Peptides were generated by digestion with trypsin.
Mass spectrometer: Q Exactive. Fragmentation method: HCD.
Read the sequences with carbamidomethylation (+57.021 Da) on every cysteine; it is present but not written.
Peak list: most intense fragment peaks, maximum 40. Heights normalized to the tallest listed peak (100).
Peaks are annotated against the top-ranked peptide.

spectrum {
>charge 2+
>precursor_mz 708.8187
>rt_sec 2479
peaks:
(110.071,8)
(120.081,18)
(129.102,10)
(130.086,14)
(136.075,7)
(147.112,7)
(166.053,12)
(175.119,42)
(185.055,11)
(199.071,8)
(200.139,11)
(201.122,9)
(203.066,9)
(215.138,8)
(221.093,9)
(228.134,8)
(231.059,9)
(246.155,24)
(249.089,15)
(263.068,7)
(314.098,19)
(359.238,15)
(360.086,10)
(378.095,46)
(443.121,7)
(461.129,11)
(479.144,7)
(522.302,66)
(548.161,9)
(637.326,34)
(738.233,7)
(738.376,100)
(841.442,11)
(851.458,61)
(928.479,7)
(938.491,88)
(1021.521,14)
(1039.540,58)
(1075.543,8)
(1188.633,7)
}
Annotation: 738.38 is y6, 938.49 is y8, 522.30 is y4, 851.46 is y7, 1039.54 is y9, 378.10 is b3, 175.12 is y1, 637.33 is y5, 246.16 is y2, 314.10 is b3-CH4SO, 249.09 is M[Oxidation]T internal, 359.24 is y3, 1021.52 is y9-H2O, 461.13 is b4-H2O, 360.09 is b3-H2O, 201.12 is SL internal, 231.06 is b2, 548.16 is b5-H2O, 203.07 is a2, 221.09 is M[Oxidation]T-CO internal, 215.14 is LT internal, 136.08 is imm(Y), 263.07 is DM[Oxidation] internal, 479.14 is b4
Top hit: DDM[Oxidation]TSLTDYIAR (high, 99%)
Elemental formula: C58H93N15O24S; Cleavages seen: 10 of 11; Order not shown by the fragments: none